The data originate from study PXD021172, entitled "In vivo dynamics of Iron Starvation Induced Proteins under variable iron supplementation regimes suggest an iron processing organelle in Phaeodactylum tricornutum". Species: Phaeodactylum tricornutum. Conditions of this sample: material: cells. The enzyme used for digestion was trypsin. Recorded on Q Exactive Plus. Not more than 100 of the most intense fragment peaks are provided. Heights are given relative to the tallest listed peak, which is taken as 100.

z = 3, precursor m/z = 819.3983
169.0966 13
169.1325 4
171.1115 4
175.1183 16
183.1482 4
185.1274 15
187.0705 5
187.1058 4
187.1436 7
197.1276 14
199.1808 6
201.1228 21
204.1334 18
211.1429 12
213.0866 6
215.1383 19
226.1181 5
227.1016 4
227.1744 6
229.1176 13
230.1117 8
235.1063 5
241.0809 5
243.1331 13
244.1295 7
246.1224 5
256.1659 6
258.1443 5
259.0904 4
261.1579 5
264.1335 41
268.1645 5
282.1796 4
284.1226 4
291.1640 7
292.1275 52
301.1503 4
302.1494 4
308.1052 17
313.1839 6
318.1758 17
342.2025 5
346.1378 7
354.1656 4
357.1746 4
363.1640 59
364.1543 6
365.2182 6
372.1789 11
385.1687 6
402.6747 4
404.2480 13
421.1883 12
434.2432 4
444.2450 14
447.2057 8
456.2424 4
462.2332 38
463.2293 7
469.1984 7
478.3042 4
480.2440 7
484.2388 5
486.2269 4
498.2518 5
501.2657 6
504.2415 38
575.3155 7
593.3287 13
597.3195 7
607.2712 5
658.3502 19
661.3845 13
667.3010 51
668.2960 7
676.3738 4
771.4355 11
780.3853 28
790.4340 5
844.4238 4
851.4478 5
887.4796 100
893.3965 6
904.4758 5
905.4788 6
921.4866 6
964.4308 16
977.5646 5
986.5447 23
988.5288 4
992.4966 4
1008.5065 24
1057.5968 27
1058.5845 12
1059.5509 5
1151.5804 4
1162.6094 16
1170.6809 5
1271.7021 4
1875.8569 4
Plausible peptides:
1) FC[Carbamidomethyl]IWSQAALEELDIIYGENGK [high]
Modifications: carbamidomethylation on C2
Error: +0.0 ppm
Ions assigned: 187.1058: y2-NH3, 204.1334: y2, 256.1659: internal-AAL, 301.1503: y3-NH3, 308.1052: b2, 318.1758: y3, 342.2025: internal-LDI, 421.1883: b3, 486.2269: y5-H2O, 504.2415: y5, 607.2712: b4, 667.3010: y6, 780.3853: y7, 893.3965: b7, 964.4308: b8